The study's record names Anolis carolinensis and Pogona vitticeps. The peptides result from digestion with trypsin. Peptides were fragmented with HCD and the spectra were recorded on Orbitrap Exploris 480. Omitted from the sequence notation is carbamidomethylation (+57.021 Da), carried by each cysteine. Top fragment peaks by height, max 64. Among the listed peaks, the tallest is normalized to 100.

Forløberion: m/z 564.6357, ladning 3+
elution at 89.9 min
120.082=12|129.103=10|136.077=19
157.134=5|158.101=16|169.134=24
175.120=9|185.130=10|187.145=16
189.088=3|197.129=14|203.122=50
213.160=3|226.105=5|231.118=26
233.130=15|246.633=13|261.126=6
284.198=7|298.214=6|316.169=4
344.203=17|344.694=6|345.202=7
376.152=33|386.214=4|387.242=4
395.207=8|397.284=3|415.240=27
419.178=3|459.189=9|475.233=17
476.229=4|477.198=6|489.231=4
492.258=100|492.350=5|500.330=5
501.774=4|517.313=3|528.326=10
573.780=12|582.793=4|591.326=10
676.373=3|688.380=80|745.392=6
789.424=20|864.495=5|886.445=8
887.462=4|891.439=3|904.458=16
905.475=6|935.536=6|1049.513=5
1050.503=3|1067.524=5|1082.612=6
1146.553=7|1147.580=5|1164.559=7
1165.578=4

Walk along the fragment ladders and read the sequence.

The precursor has m/z 564.6357 and charge 3+, which gives a neutral mass of 1690.885 Da.

Reading from the C-terminal end, the y series starts at water plus a proton (19.018):
y1 175.120: +156.102 = R
y3 395.207: +220.087 = a gap, perhaps G + Y
y4 492.258: +97.051 = P
y5 591.326: +99.068 = V
y6 688.380: +97.054 = P
y7 789.424: +101.044 = T
y8 904.458: +115.034 = D
y9 1067.524: +163.066 = Y
The last y ion falls 624.37 short of MH+, which corresponds to a gap, left open

From the N-terminus, the b series, with one proton (1.007) as its origin:
b2 231.118: +230.111 = a gap, perhaps M + V
b3 344.203: +113.085 = L/I
b4 415.240: +71.037 = A
b5 528.326: +113.086 = L/I

b 528.326 plus y 1067.524 differs from the neutral mass plus two protons by 97.05 = P

So far the sequence reads [230.111]LALPYDTPVP[220.087]R, with masses in place of the unread parts. L stands for leucine or isoleucine, which have the same mass.

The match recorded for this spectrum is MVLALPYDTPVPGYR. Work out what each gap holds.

Gap 230.111 -> MV (230.109)
Gap 220.087 -> GY (220.085)
The peptide's calculated mass is 1690.875 Da.

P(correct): 0.99
Fragment assignments: 175.120 = y1, 395.207 = y3, 492.258 = y4, 246.633 = y4^2, 591.326 = y5, 688.380 = y6, 344.694 = y6^2, 789.424 = y7, 904.458 = y8, 1067.524 = y9, 582.793 = y10^2, 231.118 = b2, 344.203 = b3, 415.240 = b4, 528.326 = b5, 475.233 = y4-17, 386.214 = y7-18^2, 886.445 = y8-18, 1049.513 = y9-18, 1050.503 = y9-17, 1146.553 = y10-18, 573.780 = y10-18^2, 203.122 = a2, 387.242 = a4, 500.330 = a5, 157.134 = internal LA-28, 169.134 = internal PV-28, 185.130 = internal LA, 197.129 = internal PV, 213.160 = internal VL, 233.130 = internal PY-28, 261.126 = internal PY, 284.198 = internal VLA, 298.214 = internal LAL, 376.152 = internal PYD, 397.284 = internal VLAL, 477.198 = internal PYDT, 136.077 = imm(Y)